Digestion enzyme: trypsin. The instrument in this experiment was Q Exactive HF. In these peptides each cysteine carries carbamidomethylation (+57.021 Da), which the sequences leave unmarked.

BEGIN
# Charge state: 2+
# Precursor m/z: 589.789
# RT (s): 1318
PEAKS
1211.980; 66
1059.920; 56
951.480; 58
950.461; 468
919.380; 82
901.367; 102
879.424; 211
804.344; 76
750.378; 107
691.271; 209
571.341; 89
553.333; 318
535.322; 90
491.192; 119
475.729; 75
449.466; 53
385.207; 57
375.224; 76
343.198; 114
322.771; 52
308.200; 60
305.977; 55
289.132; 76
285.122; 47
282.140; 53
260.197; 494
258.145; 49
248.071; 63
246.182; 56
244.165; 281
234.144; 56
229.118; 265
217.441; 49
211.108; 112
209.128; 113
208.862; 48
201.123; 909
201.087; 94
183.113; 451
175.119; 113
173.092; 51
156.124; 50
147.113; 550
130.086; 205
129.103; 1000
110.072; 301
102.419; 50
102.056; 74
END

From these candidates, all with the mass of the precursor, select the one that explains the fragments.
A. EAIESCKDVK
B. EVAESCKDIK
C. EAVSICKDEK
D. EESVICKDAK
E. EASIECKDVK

Candidate B.

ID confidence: 99%
What each peak is: 129.103 -> y(1)-18 | 201.123 -> a(2) | 147.113 -> y(1) | 260.197 -> y(2) | 950.461 -> y(8) | 229.118 -> b(2) | 879.424 -> y(7) | 130.086 -> y(1)-17 | 491.192 -> int SCKD | 211.108 -> b(2)-18 | 750.378 -> y(6) | 901.367 -> b(8)-18 | 201.087 -> int AE | 919.380 -> b(8) | 289.132 -> int CK | 375.224 -> y(3) | 804.344 -> b(7) | 475.729 -> y(8)^2 | 102.056 -> a(1) | 248.071 -> int SC | 282.140 -> b(3)-18 | 173.092 -> int AE-28